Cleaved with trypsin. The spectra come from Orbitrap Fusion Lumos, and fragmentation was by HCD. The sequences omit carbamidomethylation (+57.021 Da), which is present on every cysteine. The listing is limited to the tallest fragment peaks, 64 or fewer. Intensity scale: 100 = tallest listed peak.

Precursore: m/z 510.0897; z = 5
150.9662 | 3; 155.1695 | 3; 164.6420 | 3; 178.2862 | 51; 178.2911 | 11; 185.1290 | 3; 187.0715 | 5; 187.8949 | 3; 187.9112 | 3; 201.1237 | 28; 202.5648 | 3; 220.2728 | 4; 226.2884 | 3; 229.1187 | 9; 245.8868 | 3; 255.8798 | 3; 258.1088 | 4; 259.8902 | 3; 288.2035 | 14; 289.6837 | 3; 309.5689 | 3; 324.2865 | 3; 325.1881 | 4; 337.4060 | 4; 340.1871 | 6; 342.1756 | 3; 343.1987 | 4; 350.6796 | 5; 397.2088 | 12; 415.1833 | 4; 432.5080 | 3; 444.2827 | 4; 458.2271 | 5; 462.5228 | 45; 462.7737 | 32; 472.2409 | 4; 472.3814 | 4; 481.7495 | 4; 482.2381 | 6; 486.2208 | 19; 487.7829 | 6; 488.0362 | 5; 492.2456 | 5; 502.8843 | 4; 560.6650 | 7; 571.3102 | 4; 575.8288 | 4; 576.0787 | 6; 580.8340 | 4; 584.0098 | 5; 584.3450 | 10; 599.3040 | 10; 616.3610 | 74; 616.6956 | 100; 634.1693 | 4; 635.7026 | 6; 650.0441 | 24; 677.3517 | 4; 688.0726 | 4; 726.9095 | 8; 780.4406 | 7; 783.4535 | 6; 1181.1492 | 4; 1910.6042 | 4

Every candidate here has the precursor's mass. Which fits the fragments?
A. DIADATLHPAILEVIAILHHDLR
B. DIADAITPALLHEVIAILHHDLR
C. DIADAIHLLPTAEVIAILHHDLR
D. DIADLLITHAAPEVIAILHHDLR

Choice B (DIADAITPALLHEVIAILHHDLR). Per candidate, the matched b and y ions number 7 for A, 12 for B, 8 for C and 5 for D.

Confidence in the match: 99%
Fragment assignments: 201.12 = a2; 229.12 = b2; 258.11 = internal ADA; 288.20 = y2; 415.18 = b4; 458.23 = a5; 486.22 = b5; 487.78 = y8++; 571.31 = a6; 584.01 = y15+++; 599.30 = b6; 616.36 = y16+++; 616.70 = y16+++ isotope; 650.04 = y17+++; 677.35 = y5; 726.91 = y12++; 783.45 = y13++